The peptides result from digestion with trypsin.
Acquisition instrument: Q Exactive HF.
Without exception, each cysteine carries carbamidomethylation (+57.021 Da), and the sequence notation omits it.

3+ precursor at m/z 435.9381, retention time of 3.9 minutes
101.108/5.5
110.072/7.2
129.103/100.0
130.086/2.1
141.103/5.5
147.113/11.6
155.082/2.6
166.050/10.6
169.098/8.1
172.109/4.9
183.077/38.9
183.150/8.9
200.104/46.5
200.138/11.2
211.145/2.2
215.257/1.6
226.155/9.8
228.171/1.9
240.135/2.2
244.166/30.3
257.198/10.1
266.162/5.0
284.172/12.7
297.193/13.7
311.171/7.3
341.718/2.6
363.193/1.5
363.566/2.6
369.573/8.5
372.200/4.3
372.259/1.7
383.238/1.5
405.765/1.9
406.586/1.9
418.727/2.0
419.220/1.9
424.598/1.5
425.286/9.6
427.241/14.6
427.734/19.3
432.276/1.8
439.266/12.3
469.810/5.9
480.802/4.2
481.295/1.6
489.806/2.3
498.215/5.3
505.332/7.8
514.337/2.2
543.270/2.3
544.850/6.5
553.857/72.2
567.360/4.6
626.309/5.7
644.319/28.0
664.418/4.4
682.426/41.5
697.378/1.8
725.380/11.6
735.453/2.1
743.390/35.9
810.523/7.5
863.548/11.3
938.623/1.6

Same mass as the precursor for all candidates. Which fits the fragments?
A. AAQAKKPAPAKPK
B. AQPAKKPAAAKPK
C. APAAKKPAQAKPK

(B)
b and y ions that find a matching peak: 3 for A, 13 for B and 10 for C.

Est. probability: 0.99
Labelled peaks: 147.113 y1; 244.166 y2; 372.259 y3; 514.337 y5; 682.426 y7; 341.718 y7 2+; 810.523 y8; 405.765 y8 2+; 938.623 y9; 469.810 y9 2+; 505.332 y10 2+; 553.857 y11 2+; 369.573 y11 3+; 200.104 b2; 129.103 y1-H2O; 130.086 y1-NH3; 226.155 y2-H2O; 425.286 y4-H2O; 183.077 b2-NH3; 240.135 b5-NH3 2+; 172.109 a2; 297.193 int. PAK; 311.171 int. PAAA; 439.266 int. PAAAK; 101.108 imm. K